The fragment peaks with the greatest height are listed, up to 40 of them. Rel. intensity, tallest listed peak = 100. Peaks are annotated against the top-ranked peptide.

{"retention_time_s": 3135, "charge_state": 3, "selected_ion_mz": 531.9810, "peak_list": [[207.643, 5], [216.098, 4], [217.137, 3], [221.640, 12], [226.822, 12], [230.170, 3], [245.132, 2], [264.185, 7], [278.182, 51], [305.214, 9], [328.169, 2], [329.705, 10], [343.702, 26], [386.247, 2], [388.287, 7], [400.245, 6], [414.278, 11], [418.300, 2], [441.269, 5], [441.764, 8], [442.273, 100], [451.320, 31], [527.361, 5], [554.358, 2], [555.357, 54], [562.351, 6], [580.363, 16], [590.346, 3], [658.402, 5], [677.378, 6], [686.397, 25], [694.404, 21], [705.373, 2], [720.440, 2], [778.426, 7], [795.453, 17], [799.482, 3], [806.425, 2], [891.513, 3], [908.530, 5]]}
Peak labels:
ion	m/z
int. TN	216.098
int. LM-CO	217.137
b1 2+	221.640
int. LM	245.132
b2 2+	278.182
whole tag	305.214
b3 2+	343.702
b4 2+	400.245
a1	414.278
b5-H2O 2+	441.764
b1	442.273
y1	451.320
a2	527.361
b2	555.357
y2-H2O	562.351
y2	580.363
a3	658.402
y3-NH3	677.378
b3	686.397
y3	694.404
y4-NH3	778.426
y4	795.453
b4	799.482
y5-NH3	891.513
y5	908.530
Proposed sequence: (+304.21)-HLMLTNEK(+304.21) 0.99
PTMs: a TMTpro tag on the N-terminus and a TMTpro tag on K8 | Formula: C58[13C]14H122N14[15N]4O19S | Theoretical neutral mass: 1592.9205 Da | Explained intensity: 87% | Backbone bonds with an ion: 7 of 7 | Source protein: Uncharacterized protein (Bd0217, Q6MR80) | Protein positions: 47-54 | Observed mass: 1592.921 Da | Order taken from the database: none

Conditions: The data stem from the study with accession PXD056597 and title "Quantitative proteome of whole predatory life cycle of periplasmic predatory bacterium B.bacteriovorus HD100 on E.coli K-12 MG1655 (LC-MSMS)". Source organism: Bdellovibrio bacteriovorus HD100. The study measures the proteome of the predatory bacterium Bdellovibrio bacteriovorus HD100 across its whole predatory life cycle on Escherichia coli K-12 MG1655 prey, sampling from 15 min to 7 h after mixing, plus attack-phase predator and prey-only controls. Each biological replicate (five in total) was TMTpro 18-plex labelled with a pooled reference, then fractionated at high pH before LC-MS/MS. Conditions of this sample: strain: HD100 and K-12 MG1655; material: cell pellet; genotype: wild type; medium: Ca/HEPES buffer. Digestion of the proteins employed trypsin. Instrument used: Orbitrap Fusion Lumos.